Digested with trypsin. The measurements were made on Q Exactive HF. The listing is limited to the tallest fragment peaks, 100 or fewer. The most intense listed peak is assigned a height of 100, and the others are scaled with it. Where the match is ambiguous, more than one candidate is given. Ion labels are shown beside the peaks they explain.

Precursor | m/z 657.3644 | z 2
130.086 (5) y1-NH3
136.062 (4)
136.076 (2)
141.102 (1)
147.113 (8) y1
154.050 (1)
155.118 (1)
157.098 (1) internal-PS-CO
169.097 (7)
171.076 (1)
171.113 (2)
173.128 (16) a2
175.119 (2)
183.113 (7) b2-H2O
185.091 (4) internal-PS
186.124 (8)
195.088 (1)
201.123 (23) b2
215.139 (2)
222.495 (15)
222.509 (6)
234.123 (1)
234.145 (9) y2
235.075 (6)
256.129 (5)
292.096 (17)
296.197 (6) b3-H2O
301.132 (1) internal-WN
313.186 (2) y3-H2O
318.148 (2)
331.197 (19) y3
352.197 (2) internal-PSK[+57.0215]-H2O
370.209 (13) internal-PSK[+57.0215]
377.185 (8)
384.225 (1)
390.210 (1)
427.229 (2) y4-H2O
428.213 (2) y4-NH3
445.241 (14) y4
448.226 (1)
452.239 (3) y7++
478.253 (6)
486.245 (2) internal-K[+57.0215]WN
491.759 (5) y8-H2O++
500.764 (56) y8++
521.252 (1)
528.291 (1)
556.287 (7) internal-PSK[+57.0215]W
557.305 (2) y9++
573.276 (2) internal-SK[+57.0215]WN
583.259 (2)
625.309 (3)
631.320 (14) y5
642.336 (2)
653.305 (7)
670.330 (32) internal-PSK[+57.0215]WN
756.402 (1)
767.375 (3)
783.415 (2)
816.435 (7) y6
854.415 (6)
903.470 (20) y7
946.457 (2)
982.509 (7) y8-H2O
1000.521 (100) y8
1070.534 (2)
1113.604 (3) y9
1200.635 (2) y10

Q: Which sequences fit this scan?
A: LSIPSK[+57.0215]WNPSK
Probability correct: 0.90

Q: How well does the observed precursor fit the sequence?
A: Theoretical m/z 657.3642; mass error +0.2 ppm.